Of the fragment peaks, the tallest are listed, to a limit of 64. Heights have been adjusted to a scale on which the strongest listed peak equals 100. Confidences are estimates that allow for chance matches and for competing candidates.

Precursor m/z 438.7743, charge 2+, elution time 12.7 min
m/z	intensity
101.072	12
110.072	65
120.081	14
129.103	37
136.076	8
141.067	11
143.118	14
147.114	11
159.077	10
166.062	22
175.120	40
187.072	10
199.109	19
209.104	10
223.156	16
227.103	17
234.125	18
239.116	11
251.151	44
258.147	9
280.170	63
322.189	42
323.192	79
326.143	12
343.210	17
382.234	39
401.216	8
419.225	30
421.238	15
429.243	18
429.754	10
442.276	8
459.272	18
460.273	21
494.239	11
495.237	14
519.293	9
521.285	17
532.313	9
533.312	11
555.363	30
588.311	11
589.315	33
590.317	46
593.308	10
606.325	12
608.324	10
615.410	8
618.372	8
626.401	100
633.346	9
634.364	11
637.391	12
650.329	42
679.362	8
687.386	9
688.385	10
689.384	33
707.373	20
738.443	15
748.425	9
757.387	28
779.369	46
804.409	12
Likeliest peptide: LHALVAPR (prob. 0.90)
Matched intensity: 29% | Bonds covered: 6 of 7 | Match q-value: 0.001 | From protein: Conserved domain protein (DVU_2945, Q727B0) | Protein positions: 84-91 | Protein's organism: Nitratidesulfovibrio vulgaris | Precursor neutral mass: 875.534 Da | Order taken from the database: A6-P7
Peak identities: y1 175.120 | y3 343.210 | y4 442.276 | y5 555.363 | y6 626.401 | y7 2+ 382.234 | b2 251.151 | b3 322.189 | a2 223.156 | H immonium 110.072

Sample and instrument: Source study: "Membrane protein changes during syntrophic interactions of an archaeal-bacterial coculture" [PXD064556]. The study covers Nitratidesulfovibrio vulgaris str. Hildenborough and Methanococcus maripaludis S2. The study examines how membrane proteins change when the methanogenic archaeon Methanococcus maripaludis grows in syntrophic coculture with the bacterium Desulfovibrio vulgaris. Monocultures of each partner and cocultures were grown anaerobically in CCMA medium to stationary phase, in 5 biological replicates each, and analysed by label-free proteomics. Peptides were generated by digestion with trypsin. The peptide ions were fragmented by HCD; the mass spectrometer was Orbitrap Exploris 480.